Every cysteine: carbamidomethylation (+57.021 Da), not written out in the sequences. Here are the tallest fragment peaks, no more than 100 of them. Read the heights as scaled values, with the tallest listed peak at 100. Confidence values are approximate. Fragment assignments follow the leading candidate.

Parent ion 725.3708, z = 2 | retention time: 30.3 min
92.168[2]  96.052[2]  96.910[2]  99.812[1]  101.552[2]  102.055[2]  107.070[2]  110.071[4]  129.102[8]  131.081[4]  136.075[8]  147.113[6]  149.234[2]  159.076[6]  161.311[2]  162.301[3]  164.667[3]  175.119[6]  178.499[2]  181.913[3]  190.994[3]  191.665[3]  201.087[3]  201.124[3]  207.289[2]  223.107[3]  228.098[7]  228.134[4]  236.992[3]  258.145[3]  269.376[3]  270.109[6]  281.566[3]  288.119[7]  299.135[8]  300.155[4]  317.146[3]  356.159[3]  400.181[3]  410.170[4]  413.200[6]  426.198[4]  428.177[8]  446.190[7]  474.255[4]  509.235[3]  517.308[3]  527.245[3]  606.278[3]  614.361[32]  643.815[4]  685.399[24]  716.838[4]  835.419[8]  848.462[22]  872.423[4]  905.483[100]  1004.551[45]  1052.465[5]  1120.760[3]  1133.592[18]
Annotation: {"175.119": "y1 +R", "517.308": "y4 +LQT", "614.361": "y5 +P", "685.399": "y6 +A", "848.462": "y7 +Y", "905.483": "y8 +G", "1004.551": "y9 +V", "1133.592": "y10 +E", "159.076": "b2 +GT", "317.146": "b4 +SA", "446.190": "b5 +E", "228.098": "b3-H2O", "299.135": "b4-H2O", "428.177": "b5-H2O", "527.245": "b6-H2O", "131.081": "a2", "201.087": "AE internal", "270.109": "SAE-H2O internal", "288.119": "SAE internal", "300.155": "AEV internal", "102.055": "immonium E", "136.075": "immonium Y"}
Top hit: GTSAEVGYAPLQTR, near certain, 99%
Share of listed intensity explained: 71%; Precursor neutral mass: 1448.727 Da

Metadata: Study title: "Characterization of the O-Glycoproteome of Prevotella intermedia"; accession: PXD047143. The specimen is from Prevotella intermedia ATCC 25611 = DSM 20706. Sample conditions: strain: ATCC 25611. Proteolytic enzyme: trypsin. The mass spectrometer was Orbitrap Fusion Lumos.